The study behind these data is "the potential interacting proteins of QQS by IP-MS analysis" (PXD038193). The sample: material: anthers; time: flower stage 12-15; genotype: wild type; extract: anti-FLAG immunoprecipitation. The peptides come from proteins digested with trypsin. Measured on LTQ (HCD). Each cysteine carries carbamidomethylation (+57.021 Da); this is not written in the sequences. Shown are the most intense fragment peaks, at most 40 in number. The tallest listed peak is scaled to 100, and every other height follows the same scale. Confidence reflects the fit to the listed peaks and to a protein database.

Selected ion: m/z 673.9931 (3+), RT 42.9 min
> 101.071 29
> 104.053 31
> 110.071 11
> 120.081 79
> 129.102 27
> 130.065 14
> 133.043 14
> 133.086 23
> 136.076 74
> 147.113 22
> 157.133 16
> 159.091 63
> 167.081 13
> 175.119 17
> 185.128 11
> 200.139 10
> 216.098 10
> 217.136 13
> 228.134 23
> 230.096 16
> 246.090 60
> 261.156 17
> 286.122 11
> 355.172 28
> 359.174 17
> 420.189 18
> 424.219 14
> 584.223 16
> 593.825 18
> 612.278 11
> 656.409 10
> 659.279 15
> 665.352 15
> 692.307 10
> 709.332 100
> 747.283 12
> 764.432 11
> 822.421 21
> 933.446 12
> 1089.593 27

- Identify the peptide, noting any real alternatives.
  MNIADNPTNVQLPGMYNK 99%

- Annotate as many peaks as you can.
  - 147.113: y1
- 261.156: y2
- 424.219: y3
- 612.278: y5
- 709.332: y6
- 355.172: y6++
- 822.421: y7
- 246.090: b2
- 359.174: b3
- 659.279: b6
- 129.102: y1-H2O
- 692.307: y6-NH3
- 933.446: y8-NH3
- 157.133: internal-IA-CO
- 185.128: internal-IA
- 200.139: internal-NI-CO
- 216.098: internal-TN
- 228.134: internal-NI
- 286.122: internal-PGM
- 101.071: immonium Q
- 104.053: immonium M
- 136.076: immonium Y

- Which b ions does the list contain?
  b2, b3 and b6.

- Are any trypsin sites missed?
  It has none.

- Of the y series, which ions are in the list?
  y1, y2, y3, y5, y6 and y7.

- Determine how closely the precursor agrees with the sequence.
  The computed m/z is 673.9924; the error is therefore +1.0 ppm.